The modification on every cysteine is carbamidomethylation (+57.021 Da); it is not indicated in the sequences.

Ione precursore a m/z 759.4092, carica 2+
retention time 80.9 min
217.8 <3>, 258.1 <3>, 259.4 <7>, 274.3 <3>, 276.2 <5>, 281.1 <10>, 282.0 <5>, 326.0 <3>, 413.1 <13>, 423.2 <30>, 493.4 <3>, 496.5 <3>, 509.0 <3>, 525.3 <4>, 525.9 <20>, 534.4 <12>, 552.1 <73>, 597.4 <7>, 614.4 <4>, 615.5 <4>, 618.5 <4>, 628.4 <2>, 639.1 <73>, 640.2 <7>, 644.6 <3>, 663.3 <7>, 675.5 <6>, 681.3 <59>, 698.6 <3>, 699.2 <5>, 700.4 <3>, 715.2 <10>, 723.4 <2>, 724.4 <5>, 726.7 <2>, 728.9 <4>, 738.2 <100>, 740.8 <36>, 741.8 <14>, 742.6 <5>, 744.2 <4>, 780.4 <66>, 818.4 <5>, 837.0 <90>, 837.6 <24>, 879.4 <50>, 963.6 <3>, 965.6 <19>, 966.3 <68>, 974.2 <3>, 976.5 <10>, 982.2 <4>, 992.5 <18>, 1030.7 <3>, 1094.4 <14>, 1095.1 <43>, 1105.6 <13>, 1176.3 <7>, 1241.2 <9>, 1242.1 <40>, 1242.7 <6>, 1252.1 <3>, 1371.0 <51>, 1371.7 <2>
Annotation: 276.2 [y2 +EK]; 423.2 [y3 +F]; 552.1 [y4 +E]; 681.3 [y5 +E]; 780.4 [y6 +V]; 879.4 [y7 +V]; 992.5 [y8 +L]; 1105.6 [y9 +L]; 413.1 [b4]; 738.2 [b7 +LLV]; 837.6 [b8 +V]; 966.3 [b9 +E]; 1242.7 [b11 +EF]; 1371.7 [b12 +E]; 258.1 [y2-18]; 663.3 [y5-18]
Peptide call: (ac)-ADIALLVVEEFEK
Est. probability: 0.99
Elemental formula: C70H112N14O23
Organism: Oryza sativa
Observed mass: 1516.804 Da
Order not shown by the fragments: A1-A4

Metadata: Source species: Oryza sativa. The sample: material: undifferentiated cultured cells; extract: tryptic digest; fraction: SCX flow-through. Enzyme used for proteolysis: trypsin. Instrument and fragmentation method: LTQ Orbitrap, CID. Low-resolution MS/MS; allow 0.5 m/z on fragment masses.